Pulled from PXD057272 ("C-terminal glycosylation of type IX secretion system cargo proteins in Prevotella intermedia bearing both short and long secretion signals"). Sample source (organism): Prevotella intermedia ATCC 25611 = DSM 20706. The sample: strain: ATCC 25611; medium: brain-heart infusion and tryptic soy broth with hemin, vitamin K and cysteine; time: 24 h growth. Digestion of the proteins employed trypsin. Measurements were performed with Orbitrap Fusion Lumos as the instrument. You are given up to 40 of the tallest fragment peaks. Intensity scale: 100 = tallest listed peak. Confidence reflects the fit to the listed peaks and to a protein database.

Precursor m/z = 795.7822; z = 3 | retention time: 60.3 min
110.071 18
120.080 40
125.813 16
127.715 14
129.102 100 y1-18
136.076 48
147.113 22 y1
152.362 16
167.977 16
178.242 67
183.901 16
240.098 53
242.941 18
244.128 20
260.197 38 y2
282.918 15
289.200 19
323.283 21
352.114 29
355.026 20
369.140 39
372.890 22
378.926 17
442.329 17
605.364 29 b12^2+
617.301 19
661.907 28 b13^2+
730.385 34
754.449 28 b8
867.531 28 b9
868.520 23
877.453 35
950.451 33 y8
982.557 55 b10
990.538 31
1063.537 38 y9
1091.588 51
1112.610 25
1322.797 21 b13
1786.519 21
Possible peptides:
  KGLGVADLLDKVLLEADM[+15.9949]LDLK (fairly confident, 90%)
Mods: oxidation on M18 | Chemical formula: C106H185N25O34S | Intensity explained: 35% | Bond coverage: 8 of 21 | Organism: Prevotella intermedia | Order not fixed by the main ion series: K1-L8, K11-V12, E15-D20
Probable second peptide in the scan: EQEMTSQSDFITLFIDAFHK, charge 3, m/z 796.38; its peaks: 617.301 [y5], 730.385 [y6], 877.453 [y7], 990.538 [y8], 1091.588 [y9]